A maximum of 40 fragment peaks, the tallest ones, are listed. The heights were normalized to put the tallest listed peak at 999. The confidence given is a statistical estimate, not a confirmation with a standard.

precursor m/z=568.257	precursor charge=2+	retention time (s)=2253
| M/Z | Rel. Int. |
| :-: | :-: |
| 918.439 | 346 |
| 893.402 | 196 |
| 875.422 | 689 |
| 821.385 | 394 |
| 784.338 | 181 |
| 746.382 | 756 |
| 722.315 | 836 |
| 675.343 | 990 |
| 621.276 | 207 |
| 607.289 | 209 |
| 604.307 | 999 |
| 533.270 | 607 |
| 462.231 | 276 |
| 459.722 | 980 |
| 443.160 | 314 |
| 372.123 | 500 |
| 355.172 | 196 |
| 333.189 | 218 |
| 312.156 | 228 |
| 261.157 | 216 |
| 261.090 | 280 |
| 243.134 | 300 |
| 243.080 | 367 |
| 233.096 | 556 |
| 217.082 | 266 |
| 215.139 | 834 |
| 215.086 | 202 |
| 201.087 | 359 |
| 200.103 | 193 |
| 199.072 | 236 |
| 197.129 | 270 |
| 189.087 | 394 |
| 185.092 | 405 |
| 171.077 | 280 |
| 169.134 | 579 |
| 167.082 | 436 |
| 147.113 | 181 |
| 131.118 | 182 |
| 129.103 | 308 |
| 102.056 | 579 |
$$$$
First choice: EMEAAAAEASR
Est. probability: 0.99
Also possible: none
Modified residues: none | Chemical formula: C44H74N14O19S | Theoretical neutral mass: 1134.4975 Da | Intensity explained: 45% | Backbone bonds with an ion: 7 of 10 | Organism: Gallus gallus | Observed mass: 1134.499 Da
Assigned peaks:
* 333.189 = y3
* 462.231 = y4
* 533.270 = y5
* 604.307 = y6
* 675.343 = y7
* 746.382 = y8
* 875.422 = y9
* 261.090 = b2
* 243.080 = b2-H2O
* 372.123 = b3-H2O
* 443.160 = b4-H2O
* 102.056 = a1
* 233.096 = a2
* 201.087 = internal EA

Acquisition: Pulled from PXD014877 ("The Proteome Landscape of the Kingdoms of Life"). Sample details: organism: Gallus gallus; fraction: high-pH fraction 7. The protease used was trypsin. Spectra from Q Exactive, fragmentation method HCD.